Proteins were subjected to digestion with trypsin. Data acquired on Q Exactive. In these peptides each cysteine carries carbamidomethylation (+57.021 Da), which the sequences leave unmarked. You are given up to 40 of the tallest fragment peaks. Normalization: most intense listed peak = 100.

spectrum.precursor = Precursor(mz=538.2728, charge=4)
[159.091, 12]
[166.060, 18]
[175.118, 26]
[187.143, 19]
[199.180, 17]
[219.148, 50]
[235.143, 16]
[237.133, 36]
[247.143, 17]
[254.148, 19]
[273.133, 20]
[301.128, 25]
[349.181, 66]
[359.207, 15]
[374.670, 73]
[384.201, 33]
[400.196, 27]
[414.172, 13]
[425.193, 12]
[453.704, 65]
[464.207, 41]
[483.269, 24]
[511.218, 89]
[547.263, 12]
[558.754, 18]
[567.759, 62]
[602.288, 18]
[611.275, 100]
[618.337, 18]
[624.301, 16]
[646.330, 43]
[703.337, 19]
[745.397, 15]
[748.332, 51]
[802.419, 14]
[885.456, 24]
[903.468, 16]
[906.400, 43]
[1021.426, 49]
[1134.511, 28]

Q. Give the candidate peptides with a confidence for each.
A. VFVHYVGTLLDGTHFDSSR
Reliability: 99%

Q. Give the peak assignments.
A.
175.118 y1
349.181 y3
464.207 y4
611.275 y5
748.332 y6
374.670 y6^2+
425.193 y7^2+
906.400 y8
453.704 y8^2+
1021.426 y9
511.218 y9^2+
1134.511 y10
567.759 y10^2+
624.301 y11^2+
703.337 y13^2+
602.288 y16^3+
247.143 b2
483.269 b4
646.330 b5
745.397 b6
802.419 b7
903.468 b8
558.754 y10-H2O^2+
885.456 b8-H2O
219.148 a2
618.337 a5
237.133 internal-VH
273.133 internal-HY-CO
301.128 internal-HY
384.201 internal-FVH
400.196 internal-VHY
547.263 internal-FVHY

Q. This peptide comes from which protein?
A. peptidylprolyl isomerase (FKBP4, A0A671VNT5), residues 49 to 67.

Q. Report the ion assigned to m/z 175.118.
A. m/z 175.118 = y1; the last residue (R), charge 1+.